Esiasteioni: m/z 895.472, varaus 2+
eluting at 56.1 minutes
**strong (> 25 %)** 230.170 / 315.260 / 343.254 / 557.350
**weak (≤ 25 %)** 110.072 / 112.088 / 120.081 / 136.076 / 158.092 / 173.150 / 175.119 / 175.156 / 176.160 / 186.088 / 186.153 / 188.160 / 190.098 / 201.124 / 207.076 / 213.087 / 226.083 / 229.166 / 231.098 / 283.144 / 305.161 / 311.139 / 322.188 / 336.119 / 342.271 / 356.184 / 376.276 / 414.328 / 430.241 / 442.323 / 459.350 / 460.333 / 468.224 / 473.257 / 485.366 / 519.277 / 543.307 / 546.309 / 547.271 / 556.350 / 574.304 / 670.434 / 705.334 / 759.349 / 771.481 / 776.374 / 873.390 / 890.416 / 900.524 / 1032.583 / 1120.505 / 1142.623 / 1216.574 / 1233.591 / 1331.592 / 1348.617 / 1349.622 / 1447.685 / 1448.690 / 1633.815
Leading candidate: [+229.1629]-IVN[+0.9840]LTENAGYYFR
Match probability: 0.99
Calculated monoisotopic mass: 1788.9249 Da
Matched intensity: 79%
Species: Mus musculus
Order taken from the database: none
Identified fragments:
| m/z | ion |
|---|---|
| 175.12 | y(1) |
| 322.19 | y(2) |
| 705.33 | y(5) |
| 776.37 | y(6) |
| 890.42 | y(7) |
| 1120.51 | y(9) |
| 1233.59 | y(10) |
| 1348.62 | y(11) |
| 1447.69 | y(12) |
| 343.25 | b(1) |
| 442.32 | b(2) |
| 557.35 | b(3) |
| 670.43 | b(4) |
| 771.48 | b(5) |
| 900.52 | b(6) |
| 1142.62 | b(9) |
| 158.09 | y(1)-NH3 |
| 305.16 | y(2)-NH3 |
| 468.22 | y(3)-NH3 |
| 759.35 | y(6)-NH3 |
| 873.39 | y(7)-NH3 |
| 1216.57 | y(10)-NH3 |
| 1331.59 | y(11)-NH3 |
| 315.26 | a(1) |
| 414.33 | a(2) |
| 186.09 | NA internal |
| 213.09 | TE-H2O internal |
| 231.10 | TE internal |
| 283.14 | YF-CO internal |
| 311.14 | YF internal |
| 112.09 | immonium R-NH3 |
| 120.08 | immonium F |
| 136.08 | immonium Y |
| 230.17 | cleaved tag |
| 1349.62 | y(11) M+1 |
| 1448.69 | y(12) M+1 |

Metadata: The sample was prepared from Mus musculus. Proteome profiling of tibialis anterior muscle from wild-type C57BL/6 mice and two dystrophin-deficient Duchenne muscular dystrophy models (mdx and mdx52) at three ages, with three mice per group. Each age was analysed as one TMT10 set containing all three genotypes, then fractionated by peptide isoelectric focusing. Conditions of this sample: strain: C57BL/6 background; material: tibialis anterior muscle; health: mixed: healthy and Duchenne muscular dystrophy models; multiplexed genotypes: wild type, mdx, mdx52 (3 mice each); fraction: IEF fraction 27. enzyme=trypsin. Tandem mass spectra were obtained on Q Exactive by means of HCD fragmentation.